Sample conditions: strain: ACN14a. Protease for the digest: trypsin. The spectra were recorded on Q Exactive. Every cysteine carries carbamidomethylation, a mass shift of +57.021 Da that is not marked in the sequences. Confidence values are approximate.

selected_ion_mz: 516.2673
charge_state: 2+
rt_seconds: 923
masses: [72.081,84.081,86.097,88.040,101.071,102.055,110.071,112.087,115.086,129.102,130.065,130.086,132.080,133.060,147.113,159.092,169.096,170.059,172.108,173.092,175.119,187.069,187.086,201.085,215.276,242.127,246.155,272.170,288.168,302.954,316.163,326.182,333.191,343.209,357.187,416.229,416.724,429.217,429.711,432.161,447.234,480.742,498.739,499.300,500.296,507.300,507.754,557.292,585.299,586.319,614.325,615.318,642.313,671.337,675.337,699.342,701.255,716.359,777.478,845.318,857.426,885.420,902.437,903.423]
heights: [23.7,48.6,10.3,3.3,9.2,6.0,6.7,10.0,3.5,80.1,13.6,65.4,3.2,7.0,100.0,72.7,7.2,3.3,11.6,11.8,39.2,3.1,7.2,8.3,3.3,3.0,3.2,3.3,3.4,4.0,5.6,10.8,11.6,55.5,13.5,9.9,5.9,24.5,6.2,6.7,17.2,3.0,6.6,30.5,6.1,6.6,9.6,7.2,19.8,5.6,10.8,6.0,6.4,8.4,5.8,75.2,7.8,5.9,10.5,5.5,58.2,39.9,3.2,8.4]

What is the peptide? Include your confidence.
AERVEGGWK
P(correct): 99%

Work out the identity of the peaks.
72.081 is imm(V); 84.081 is imm(K-NH3); 102.055 is imm(E); 112.087 is imm(R-NH3); 129.102 is y1-H2O; 130.086 is y1-NH3; 147.113 is y1; 159.092 is imm(W); 173.092 is a2; 187.069 is internal EG; 201.085 is b2; 316.163 is y2-NH3; 333.191 is y2; 357.187 is b3; 416.229 is y7++; 447.234 is y4; 480.742 is y8++; 507.754 is prec-NH3++; 585.299 is b5; 614.325 is a6; 642.313 is b6; 675.337 is y6; 699.342 is b7; 857.426 is a8; 885.420 is b8

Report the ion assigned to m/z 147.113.
m/z 147.113 = y1; the last residue (K), charge 1+.

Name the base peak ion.
The peak at m/z 147.113 comes from y1, that is, the last residue (K), charge 1+.